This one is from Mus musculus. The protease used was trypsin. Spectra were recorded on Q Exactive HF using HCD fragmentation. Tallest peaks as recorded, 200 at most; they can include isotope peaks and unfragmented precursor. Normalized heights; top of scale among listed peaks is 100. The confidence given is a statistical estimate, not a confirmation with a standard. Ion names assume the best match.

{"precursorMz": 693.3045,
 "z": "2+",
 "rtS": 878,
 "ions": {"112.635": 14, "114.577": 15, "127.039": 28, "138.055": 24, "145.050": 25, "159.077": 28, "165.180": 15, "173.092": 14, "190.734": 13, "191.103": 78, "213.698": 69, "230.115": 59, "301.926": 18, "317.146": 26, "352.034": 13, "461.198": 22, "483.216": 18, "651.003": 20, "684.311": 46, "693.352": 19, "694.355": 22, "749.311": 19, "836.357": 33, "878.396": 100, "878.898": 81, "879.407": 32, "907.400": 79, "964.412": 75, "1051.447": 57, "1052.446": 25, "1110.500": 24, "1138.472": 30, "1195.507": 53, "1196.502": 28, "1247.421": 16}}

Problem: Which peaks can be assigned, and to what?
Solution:
* 191.10 = y2 +TA
* 749.31 = b7
* 836.36 = b8 +S
* 907.40 = b9 +A
* 964.41 = b10 +G
* 1051.45 = b11 +S
* 1138.47 = b12 +S
* 1195.51 = b13 +G
* 173.09 = y2-H2O
* 230.12 = y3-H2O
* 317.15 = y4-H2O
* 461.20 = y6-H2O
* 159.08 = SA internal
* 1052.45 = b11 isotope
* 1196.50 = b13 isotope

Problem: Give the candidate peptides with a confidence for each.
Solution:
  MSRSASESAGSSGTA: very strong

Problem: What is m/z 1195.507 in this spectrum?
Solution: The signal at m/z 1195.507 is annotated b13: the first 13 residues (MSRSASESAGSSG), charge 1+.

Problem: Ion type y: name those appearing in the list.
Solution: y2.

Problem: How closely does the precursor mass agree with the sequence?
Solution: Error +4.0 ppm vs. calculated m/z 693.3017.